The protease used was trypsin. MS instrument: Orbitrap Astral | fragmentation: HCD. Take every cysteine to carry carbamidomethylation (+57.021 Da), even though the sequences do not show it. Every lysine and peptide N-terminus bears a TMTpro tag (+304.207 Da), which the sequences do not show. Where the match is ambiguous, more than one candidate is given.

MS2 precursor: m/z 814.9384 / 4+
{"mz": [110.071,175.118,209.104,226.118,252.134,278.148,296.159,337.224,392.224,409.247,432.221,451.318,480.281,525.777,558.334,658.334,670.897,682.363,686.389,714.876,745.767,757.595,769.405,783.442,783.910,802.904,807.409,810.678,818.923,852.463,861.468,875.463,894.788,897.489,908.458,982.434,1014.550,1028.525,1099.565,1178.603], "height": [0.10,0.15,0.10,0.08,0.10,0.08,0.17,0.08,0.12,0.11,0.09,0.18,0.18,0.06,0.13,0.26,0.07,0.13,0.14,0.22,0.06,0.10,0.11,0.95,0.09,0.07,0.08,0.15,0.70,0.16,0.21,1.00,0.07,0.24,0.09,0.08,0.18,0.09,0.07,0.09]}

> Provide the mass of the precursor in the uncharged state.
3255.724 Da, the result of (m/z minus 1.00728) times 4.

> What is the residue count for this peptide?
Peptide length = 26 residues.

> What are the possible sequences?
CITELEQHLHAIPPTLAMNPQAQALR - 0.99

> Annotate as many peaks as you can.
875.463 → b12 2+
783.442 → y7
818.923 → b11 2+
658.334 → b8 2+
897.489 → y8
714.876 → b9 2+
480.281 → internal PPTLA
296.159 → internal PPT
175.118 → y1
810.678 → prec-NH3 4+
686.389 → y6
558.334 → y5
682.363 → b15 3+
392.224 → y7 2+
409.247 → internal IPPT
209.104 → internal HA
110.071 → immonium H
1028.525 → y9
1178.603 → b7
226.118 → internal PQ
278.148 → internal PPT-H2O
1099.565 → y10